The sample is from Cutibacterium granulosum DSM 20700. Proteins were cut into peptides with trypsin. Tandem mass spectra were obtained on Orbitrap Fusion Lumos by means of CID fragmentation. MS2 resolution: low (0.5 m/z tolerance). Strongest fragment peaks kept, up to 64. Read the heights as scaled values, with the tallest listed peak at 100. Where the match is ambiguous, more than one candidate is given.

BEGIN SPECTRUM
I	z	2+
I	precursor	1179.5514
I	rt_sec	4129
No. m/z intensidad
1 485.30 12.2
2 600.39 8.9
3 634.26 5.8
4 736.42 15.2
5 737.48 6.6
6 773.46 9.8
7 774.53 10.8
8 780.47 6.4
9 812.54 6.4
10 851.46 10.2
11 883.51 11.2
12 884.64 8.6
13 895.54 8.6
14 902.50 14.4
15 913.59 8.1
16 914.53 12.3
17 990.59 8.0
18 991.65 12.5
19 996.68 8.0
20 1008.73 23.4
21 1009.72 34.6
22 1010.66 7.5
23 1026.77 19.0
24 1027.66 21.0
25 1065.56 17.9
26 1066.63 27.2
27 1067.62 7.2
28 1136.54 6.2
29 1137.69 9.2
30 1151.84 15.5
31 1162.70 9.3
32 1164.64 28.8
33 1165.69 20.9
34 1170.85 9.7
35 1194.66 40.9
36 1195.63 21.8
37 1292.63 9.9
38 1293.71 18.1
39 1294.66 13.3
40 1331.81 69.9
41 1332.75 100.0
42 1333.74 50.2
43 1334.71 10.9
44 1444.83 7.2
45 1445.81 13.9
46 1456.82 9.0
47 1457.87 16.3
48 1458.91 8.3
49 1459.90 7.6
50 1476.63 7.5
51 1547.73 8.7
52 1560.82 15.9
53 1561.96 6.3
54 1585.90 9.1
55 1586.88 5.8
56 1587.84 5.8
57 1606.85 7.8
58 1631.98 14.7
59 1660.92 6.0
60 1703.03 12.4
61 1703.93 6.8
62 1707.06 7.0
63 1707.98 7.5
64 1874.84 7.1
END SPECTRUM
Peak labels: 736.42 y6; 851.46 y7 +D; 1066.63 y9 +NT; 1137.69 y10 +A; 1194.66 y11 +G; 1293.71 y12 +V; 1456.82 y13 +Y; 1585.90 y14 +E; 773.46 b6; 902.50 b7 +E; 1065.56 b8 +Y; 1164.64 b9 +V; 1292.63 b11 +GA; 1136.54 a9; 1170.85 p-H2O^2+; 737.48 y6 13C; 1067.62 y9 13C; 1165.69 b9 13C; 1195.63 y11 13C; 1294.66 y12 13C; 1586.88 y14 13C
Suggested sequence: FEHDMLEYVGANTDVFDSIR
P(correct): 90%
Modified residues: none | Molecular formula: C104H152N26O35S | Mass error: +10.5 ppm | Intensity explained: 32% | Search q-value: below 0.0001 | Protein match: ATP synthase subunit alpha (atpA, U1GMK3) | Organism: Cutibacterium granulosum | Measured neutral mass: 2357.088 Da | Order taken from the database: F1-L6, N12-T13, V15-R20